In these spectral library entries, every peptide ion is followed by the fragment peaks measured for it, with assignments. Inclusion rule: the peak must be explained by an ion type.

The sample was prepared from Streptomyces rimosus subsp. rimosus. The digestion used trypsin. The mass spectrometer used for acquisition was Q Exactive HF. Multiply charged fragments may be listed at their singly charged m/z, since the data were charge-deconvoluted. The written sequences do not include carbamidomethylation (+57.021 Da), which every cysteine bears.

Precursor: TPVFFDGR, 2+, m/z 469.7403
70.07 / 10000 = imm P, 72.08 / 5308 = imm V, 74.06 / 1337 = a1, 112.09 / 518 = imm R-NH3, 120.08 / 1342 = imm F, 158.09 / 475 = y1-NH3,
169.13 / 2422 = PV-CO internal, 171.11 / 1643 = a2, 175.12 / 2247 = y1, 197.13 / 1426 = PV internal, 199.11 / 1425 = b2, 232.14 / 2539 = y2,
280.17 / 285 = b3-H2O, 298.18 / 303 = b3, 347.17 / 319 = y3, 494.24 / 1019 = y4, 641.31 / 3518 = y5, 740.38 / 1864 = y6,
837.43 / 1055 = y7
How sure: very high

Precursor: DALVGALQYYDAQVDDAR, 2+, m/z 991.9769
159.08 / 674 = a2, 175.12 / 1396 = y1, 185.13 / 621 = AL internal, 187.07 / 3076 = b2, 228.13 / 979 = QV internal, 242.15 / 1307 = LQ internal,
246.16 / 6001 = y2, 272.16 / 1129 = a3, 300.16 / 8296 = b3, 315.13 / 698 = DAQ internal, 343.16 / 1004 = QVD internal, 361.18 / 2114 = y3,
399.23 / 1354 = b4, 414.20 / 624 = DAQV internal, 438.23 / 641 = b5-H2O, 456.25 / 1058 = b5, 476.21 / 1155 = y4, 499.29 / 989 = a6,
527.28 / 2910 = b6, 575.28 / 1284 = y5, 640.37 / 915 = b7, 686.32 / 588 = y6-NH3, 703.33 / 1214 = y6, 774.38 / 6069 = y7,
889.40 / 3540 = y8, 1052.46 / 6904 = y9, 1215.53 / 9736 = y10, 1325.58 / 901 = y11-H2O, 1326.56 / 3196 = y11-NH3, 1343.59 / 6138 = y11,
1456.67 / 6377 = y12, 1527.72 / 2003 = y13, 1567.69 / 903 = y14-NH3, 1584.73 / 10000 = y14
How sure: very high

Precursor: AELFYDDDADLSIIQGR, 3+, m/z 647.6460
136.08 / 2993 = imm Y, 158.09 / 452 = y1-NH3, 173.09 / 2181 = a2, 173.13 / 1847 = LS-CO internal, 175.12 / 2351 = y1, 183.11 / 702 = LS-H2O internal,
201.09 / 4644 = b2, 201.12 / 2112 = LS internal, 229.12 / 802 = DL internal, 231.06 / 453 = DD internal, 232.14 / 1580 = y2, 233.17 / 955 = LF-CO internal,
242.15 / 750 = IQ internal, 243.13 / 456 = EL internal, 261.16 / 748 = LF internal, 314.17 / 2844 = b3, 343.17 / 812 = y3-NH3, 346.09 / 598 = DDD internal,
360.20 / 3589 = y3, 394.13 / 403 = YDD internal, 417.13 / 676 = DDDA internal, 433.25 / 589 = a4, 461.24 / 958 = b4, 473.28 / 10000 = y4,
509.15 / 620 = YDDD internal, 586.37 / 4280 = y5, 624.30 / 653 = b5, 673.40 / 9570 = y6, 786.49 / 2039 = y7, 901.51 / 1586 = y8,
972.54 / 641 = y9, 1155.44 / 447 = b10, 1317.64 / 395 = y12
How sure: very high

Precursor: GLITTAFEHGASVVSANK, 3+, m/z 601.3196
129.10 / 6210 = y1-H2O, 130.09 / 2713 = y1-NH3, 143.12 / 10000 = a2, 147.11 / 5491 = y1, 171.11 / 4914 = b2, 261.16 / 2493 = y2,
284.20 / 1402 = b3, 332.19 / 1462 = y3, 419.23 / 3863 = y4, 832.45 / 5181 = y9, 1098.55 / 1912 = b11, 1245.63 / 2418 = y12,
1316.67 / 2882 = y13, 1417.71 / 3734 = y14, 1518.76 / 8273 = y15, 1631.84 / 2485 = y16
How sure: very high

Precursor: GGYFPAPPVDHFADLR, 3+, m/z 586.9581
136.08 / 8761 = imm Y, 141.10 / 1672 = PA-CO internal, 158.09 / 737 = y1-NH3, 169.10 / 1567 = PA internal, 169.13 / 671 = PV-CO internal, 175.12 / 3679 = y1,
187.07 / 403 = AD internal, 197.13 / 765 = PV internal, 278.11 / 2558 = b3, 288.20 / 7050 = y2, 300.16 / 872 = ADL internal, 409.21 / 998 = PPVD internal,
621.34 / 571 = y5, 758.40 / 1449 = y6, 873.43 / 1017 = y7, 972.50 / 578 = y8, 1069.55 / 5016 = y9, 1166.60 / 10000 = y10
How sure: very high

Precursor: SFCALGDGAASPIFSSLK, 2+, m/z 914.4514
129.10 / 695 = y1-H2O, 133.04 / 3621 = imm C(cam), 147.11 / 656 = y1, 183.15 / 352 = PI-CO internal, 185.13 / 414 = AL internal, 201.12 / 390 = SL internal,
204.08 / 912 = CA-CO internal, 207.11 / 1919 = a2, 211.15 / 435 = PI internal, 232.08 / 2305 = CA internal, 235.11 / 1622 = b2, 308.11 / 359 = FC internal,
345.16 / 1555 = CAL internal, 347.23 / 895 = y3, 358.21 / 294 = PIF internal, 377.13 / 353 = b3-H2O, 379.14 / 449 = FCA internal, 395.14 / 3616 = b3,
434.26 / 2029 = y4, 445.25 / 555 = SPIF internal, 448.17 / 1107 = b4-H2O, 466.18 / 2637 = b4, 532.28 / 455 = PIFSS internal, 551.26 / 673 = a5,
579.26 / 460 = b5, 581.33 / 2969 = y5, 618.28 / 292 = b6-H2O, 791.47 / 5479 = y7, 878.50 / 3442 = y8, 949.54 / 3518 = y9,
1020.58 / 1046 = y10, 1077.60 / 4724 = y11, 1174.62 / 362 = y12-H2O, 1192.63 / 2355 = y12, 1231.63 / 928 = y13-H2O, 1249.65 / 10000 = y13,
1362.73 / 3035 = y14, 1433.77 / 1028 = y15
How sure: very high